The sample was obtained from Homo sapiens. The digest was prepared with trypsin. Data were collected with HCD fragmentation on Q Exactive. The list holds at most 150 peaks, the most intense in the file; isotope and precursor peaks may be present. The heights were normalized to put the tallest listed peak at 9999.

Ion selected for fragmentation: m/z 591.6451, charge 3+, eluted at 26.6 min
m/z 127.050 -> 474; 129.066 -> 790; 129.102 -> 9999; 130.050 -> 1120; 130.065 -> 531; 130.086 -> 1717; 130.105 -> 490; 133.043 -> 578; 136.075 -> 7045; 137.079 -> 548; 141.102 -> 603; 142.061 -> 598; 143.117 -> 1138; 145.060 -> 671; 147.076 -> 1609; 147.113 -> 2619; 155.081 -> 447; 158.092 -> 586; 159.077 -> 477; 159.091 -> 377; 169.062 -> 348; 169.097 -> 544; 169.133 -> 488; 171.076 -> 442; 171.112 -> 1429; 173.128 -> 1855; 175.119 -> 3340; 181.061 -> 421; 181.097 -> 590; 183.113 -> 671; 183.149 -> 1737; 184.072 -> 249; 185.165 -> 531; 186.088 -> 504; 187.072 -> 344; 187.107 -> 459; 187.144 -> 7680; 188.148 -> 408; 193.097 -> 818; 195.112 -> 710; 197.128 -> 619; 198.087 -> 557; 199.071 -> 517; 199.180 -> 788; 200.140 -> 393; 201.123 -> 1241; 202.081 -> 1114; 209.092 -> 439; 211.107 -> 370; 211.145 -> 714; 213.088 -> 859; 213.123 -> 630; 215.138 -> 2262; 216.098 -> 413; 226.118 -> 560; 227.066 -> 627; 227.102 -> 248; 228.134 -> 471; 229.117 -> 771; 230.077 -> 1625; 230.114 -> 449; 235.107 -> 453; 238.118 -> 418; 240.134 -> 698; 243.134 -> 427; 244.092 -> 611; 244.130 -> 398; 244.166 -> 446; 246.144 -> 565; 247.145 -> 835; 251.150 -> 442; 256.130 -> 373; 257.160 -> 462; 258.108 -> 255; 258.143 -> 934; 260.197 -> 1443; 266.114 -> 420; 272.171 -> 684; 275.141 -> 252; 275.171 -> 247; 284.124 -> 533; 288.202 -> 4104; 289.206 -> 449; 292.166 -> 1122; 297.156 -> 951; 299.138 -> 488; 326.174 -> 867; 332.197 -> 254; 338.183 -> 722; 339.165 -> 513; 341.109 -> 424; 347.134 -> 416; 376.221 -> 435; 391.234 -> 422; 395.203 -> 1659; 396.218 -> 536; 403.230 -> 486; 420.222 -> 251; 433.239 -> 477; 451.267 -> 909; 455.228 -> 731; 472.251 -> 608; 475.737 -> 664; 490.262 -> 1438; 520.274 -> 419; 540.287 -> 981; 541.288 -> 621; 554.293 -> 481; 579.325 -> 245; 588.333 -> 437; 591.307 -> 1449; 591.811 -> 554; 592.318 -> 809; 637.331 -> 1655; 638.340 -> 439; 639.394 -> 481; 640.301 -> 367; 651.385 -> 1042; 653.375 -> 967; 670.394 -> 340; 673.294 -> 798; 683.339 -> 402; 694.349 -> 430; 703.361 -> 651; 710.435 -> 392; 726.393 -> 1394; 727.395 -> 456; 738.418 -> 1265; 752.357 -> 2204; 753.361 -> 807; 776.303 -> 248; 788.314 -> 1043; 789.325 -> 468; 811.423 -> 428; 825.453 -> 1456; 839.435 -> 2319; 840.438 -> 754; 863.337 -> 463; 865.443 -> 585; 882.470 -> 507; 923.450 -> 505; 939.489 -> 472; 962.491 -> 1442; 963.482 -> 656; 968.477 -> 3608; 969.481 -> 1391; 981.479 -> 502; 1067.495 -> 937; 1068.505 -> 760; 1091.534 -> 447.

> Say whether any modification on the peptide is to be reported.
No, nothing to report.

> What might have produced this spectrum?
KYYKVEPLDFGGTQK
Confidence: 99%

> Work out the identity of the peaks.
[(129.102, "y1-H2O"), (136.075, "Y immonium"), (147.113, "y1"), (752.357, "y7"), (130.086, "y1-NH3"), (637.331, "y6"), (962.491, "y9"), (490.262, "y5"), (292.166, "b2"), (258.143, "y2-NH3"), (753.361, "y7 M+1"), (455.228, "b3"), (472.251, "y5-H2O"), (865.443, "y8"), (137.079, "Y immonium M+1"), (433.239, "y4"), (257.160, "y2-H2O"), (1091.534, "y10"), (638.340, "y6 M+1"), (376.221, "y3"), (275.141, "b2-NH3"), (275.171, "y2")]

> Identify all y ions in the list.
y1, y2, y3, y4, y5, y6, y7, y8, y9 and y10.

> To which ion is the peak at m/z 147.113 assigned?
The peak at m/z 147.113 is the ion y1, which here means the last residue (K), charge 1+.

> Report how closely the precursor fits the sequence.
Expected m/z 591.6454; deviation -0.6 ppm.